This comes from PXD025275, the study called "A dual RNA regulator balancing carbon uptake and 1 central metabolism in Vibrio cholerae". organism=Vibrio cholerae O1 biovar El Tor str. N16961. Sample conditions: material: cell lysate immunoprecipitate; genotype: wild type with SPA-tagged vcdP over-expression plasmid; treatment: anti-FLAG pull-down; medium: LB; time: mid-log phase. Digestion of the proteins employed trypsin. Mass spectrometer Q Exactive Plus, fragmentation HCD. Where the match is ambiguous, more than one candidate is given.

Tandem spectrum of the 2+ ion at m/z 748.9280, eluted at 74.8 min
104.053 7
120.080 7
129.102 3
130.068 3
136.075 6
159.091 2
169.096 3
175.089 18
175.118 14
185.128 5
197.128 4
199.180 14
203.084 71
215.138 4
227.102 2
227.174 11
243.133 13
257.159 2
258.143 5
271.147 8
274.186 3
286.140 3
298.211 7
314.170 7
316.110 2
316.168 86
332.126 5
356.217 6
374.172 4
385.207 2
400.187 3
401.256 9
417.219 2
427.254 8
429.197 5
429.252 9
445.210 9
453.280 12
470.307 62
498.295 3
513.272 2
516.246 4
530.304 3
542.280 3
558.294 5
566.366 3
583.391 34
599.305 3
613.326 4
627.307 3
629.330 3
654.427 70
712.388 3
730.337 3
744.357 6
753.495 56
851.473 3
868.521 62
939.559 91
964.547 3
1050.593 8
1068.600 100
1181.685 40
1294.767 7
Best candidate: MALLEADVALPVVR (0.99)
Mods: none
Theoretical neutral mass: 1495.8432 Da
Precursor mass error: -1.2 ppm
Intensity explained: 89%
Backbone bonds with an ion: 11 of 13
From protein: Signal recognition particle protein (ffh, Q9KUG1)
Residues: 36-49
Protein's organism: Vibrio cholerae
Order not fixed by the main ion series: M1-A2, P11-V12
Peak identities:
- 104.053: imm(M)
- 175.089: a2
- 175.118: y1
- 185.128: int(AL)
- 197.128: int(PV)
- 199.180: int(LL-CO)
- 203.084: b2
- 215.138: int(LE-CO)
- 227.174: int(LL)
- 243.133: int(LE)
- 257.159: y2-NH3
- 274.186: y2
- 286.140: int(ADV)
- 298.211: int(ALL)
- 314.170: int(LEA)
- 316.168: b3
- 356.217: int(LLE)
- 401.256: a4
- 427.254: int(ALLE)
- 429.197: int(LEAD)
- 429.252: b4
- 453.280: y4-NH3
- 470.307: y4
- 558.294: b5
- 566.366: y5-NH3
- 583.391: y5
- 629.330: b6
- 654.427: y6
- 744.357: b7
- 753.495: y7
- 868.521: y8
- 939.559: y9
- 1050.593: y10-H2O
- 1068.600: y10
- 1181.685: y11
- 1294.767: y12